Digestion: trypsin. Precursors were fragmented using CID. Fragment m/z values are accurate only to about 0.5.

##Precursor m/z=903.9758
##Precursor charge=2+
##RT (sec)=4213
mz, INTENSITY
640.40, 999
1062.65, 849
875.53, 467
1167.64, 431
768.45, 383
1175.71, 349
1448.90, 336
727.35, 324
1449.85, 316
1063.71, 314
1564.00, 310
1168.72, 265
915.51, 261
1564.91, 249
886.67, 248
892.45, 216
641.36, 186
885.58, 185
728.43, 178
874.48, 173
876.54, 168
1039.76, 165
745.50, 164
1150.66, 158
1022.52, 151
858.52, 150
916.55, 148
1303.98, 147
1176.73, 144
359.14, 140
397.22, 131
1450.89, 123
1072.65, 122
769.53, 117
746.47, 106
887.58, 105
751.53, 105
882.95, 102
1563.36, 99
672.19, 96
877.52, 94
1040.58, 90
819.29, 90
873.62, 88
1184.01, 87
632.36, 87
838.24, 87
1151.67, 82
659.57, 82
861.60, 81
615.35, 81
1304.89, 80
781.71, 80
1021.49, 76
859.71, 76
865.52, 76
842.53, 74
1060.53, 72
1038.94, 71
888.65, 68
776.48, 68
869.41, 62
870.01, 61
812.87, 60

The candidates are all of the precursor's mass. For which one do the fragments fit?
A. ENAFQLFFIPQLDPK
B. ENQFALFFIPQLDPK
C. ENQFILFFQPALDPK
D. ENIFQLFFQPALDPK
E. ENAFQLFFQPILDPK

The answer is D, ENIFQLFFQPALDPK.

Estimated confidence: 99%
Ions assigned: {"y_3 +DPK": 359.14, "y_6 +PAL": 640.40, "y_7 +Q": 768.45, "y_8 +F": 915.51, "y_9 +F": 1062.65, "y_10 +L": 1175.71, "y_11 +Q": 1303.98, "y_13 +IF": 1564.00, "b_5": 632.36, "b_6 +L": 745.50, "b_7 +F": 892.45, "b_8 +F": 1039.76, "b_9 +Q": 1167.64, "b_12 +PAL": 1448.90, "y_7-NH3": 751.53, "b_5-NH3": 615.35, "b_6-H2O": 727.35, "b_7-H2O": 874.48, "b_7-NH3": 875.53, "b_8-H2O": 1021.49, "b_8-NH3": 1022.52, "b_9-NH3": 1150.66, "y_6 isotope": 641.36, "y_7 isotope": 769.53, "b_7-NH3 isotope": 876.54, "y_8 isotope": 916.55, "b_8 isotope": 1040.58, "y_9 isotope": 1063.71, "b_9-NH3 isotope": 1151.67, "b_9 isotope": 1168.72, "y_10 isotope": 1176.73, "y_11 isotope": 1304.89, "b_12 isotope": 1449.85, "y_13 isotope": 1564.91}